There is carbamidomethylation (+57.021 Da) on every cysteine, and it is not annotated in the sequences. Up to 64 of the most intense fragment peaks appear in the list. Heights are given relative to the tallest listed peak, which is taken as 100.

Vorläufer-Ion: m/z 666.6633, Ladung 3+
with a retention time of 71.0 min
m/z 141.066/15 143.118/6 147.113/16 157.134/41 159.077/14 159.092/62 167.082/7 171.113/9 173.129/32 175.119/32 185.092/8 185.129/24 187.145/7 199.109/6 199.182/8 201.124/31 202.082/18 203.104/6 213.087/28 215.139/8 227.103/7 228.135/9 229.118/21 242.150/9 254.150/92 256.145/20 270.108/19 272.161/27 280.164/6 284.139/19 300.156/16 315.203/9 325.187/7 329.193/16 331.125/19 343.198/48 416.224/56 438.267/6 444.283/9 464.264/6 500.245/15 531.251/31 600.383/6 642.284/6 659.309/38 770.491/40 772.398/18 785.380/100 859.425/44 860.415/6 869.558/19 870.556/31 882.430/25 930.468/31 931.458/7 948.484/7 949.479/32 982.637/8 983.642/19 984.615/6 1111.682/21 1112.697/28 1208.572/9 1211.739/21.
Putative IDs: {"RLDDIGDPWASLQDSPGR": "firm, 99%"}
Chemical formula: C85H132N26O30
Bonds covered: 11 of 17
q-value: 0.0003
Precursor neutral mass: 1996.968 Da
Assigned peaks:
159.092	immonium W
175.119	y1
270.108	internal-GDP
329.193	y3
331.125	internal-QDS
416.224	y4
500.245	b4
531.251	y5
642.284	y6-NH3
659.309	y6
772.398	y7
785.380	b7
859.425	y8
882.430	b8
930.468	y9
1208.572	b11-H2O
Likely also present: GTLAINSEVEIVGLRPTVK/3 at m/z 666.05, with y1 147.113, b2 159.077, b3 272.161, b4 343.198, y4 444.283, y5 600.383, y7 770.491, y8 869.558, y9 982.637, y10 1111.682

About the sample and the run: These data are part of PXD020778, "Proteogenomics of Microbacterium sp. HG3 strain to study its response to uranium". In terms of species, the sample is from Microbacterium sp. Conditions of this sample: strain: HG3. The proteins were cleaved with trypsin. Mass spectrometer used: Q Exactive HF.